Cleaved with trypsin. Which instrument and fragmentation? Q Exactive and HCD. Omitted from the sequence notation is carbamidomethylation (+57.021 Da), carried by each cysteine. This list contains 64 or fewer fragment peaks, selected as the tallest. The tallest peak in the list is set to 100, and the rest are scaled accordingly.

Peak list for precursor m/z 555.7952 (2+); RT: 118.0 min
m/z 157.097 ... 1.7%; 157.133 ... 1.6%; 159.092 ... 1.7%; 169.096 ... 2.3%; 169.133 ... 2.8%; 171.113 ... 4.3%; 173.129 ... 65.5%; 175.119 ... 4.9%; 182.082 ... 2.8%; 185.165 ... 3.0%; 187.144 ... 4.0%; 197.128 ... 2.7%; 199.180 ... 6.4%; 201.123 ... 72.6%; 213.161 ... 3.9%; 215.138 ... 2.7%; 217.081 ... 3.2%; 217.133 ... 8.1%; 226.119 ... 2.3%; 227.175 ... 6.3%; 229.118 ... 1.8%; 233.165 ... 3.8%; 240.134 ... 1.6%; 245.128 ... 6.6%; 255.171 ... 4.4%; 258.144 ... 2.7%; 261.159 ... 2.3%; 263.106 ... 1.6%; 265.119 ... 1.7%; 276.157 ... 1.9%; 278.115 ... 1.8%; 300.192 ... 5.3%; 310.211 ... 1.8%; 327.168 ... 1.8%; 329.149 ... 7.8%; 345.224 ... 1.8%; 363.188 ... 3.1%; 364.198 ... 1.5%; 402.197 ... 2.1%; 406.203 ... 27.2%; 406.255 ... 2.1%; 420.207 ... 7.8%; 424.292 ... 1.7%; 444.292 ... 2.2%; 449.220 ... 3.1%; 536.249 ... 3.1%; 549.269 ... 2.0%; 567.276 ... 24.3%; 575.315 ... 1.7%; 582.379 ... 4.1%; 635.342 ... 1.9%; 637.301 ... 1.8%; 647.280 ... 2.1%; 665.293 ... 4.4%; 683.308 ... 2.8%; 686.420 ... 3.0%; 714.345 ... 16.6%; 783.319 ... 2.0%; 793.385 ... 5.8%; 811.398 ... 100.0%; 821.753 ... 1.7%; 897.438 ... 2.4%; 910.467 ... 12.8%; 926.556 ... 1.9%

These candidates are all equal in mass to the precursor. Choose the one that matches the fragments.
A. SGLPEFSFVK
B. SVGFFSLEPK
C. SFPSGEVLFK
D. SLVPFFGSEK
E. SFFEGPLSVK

The answer is D, SLVPFFGSEK.

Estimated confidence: very strong
Peak assignments: y7 at 811.398 | b2 at 201.123 | a2 at 173.129 | y7++ at 406.203 | y5 at 567.276 | y6 at 714.345 | y8 at 910.467 | int(PF-CO) at 217.133 | y4 at 420.207 | int(PF) at 245.128 | y7-H2O at 793.385 | b3 at 300.192 | int(PFFGSE) at 665.293 | int(LV) at 213.161 | int(SE) at 217.081 | int(PFFGS) at 536.249 | y3 at 363.188 | int(PFFG) at 449.220 | int(LV-CO) at 185.165 | int(VP-CO) at 169.133 | y2-H2O at 258.144 | int(VP) at 197.128 | y4-H2O at 402.197 | y5-H2O at 549.269 | y2 at 276.157 | int(LVP) at 310.211